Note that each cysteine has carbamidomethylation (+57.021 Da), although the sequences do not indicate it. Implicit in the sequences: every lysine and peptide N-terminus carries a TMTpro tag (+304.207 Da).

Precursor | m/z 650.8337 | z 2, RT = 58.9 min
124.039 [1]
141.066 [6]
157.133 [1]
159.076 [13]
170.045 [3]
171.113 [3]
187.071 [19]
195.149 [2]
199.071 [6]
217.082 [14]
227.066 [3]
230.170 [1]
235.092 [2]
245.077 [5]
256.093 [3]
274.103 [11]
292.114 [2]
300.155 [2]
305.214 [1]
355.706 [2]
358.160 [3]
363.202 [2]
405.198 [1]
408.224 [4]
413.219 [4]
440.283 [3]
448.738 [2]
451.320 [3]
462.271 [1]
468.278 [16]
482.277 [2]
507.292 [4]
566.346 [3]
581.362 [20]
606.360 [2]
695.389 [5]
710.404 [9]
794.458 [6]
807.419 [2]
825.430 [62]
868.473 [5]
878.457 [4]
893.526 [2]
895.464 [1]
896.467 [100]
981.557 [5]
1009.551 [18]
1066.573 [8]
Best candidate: YIEDAIGES
Probability: 99%
Other contenders: n/a
Formula: C51[13C]7H90N10[15N]2O21; Bond coverage: 7 of 8; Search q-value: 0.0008; Neutral mass: 1299.653 Da; Residues whose order the peaks leave open: E8-S9
Labelled peaks:
internal DA-CO: 159.076
internal IG: 171.113
internal DA: 187.071
y2-H2O: 217.082
internal ED-H2O: 227.066
y2: 235.092
internal ED: 245.077
y3-H2O: 274.103
y3: 292.114
internal DAI: 300.155
intact tag: 305.214
internal IED: 358.160
y4: 405.198
a1: 440.283
b1: 468.278
b2: 581.362
b3: 710.404
b4-H2O: 807.419
b4: 825.430
a5: 868.473
b5-H2O: 878.457
b5: 896.467
a6: 981.557
b6: 1009.551
b7: 1066.573

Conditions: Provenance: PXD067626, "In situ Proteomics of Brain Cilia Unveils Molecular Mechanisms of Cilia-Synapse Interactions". The sample originates from Mus musculus. Streptavidin bead enrichment of biotinylated proteins, on-bead trypsin digestion, TMTpro labelling, pooling, high-pH reversed-phase fractionation (6 or 12 fractions); nanoLC on Accucore C18 with FAIMS on Orbitrap Exploris 480 or Ascend, HCD MS2. Sample details: extract: streptavidin-enriched biotinylated proteins; fraction: fraction 2. The digest was prepared with trypsin. Note that fragmentation was by HCD.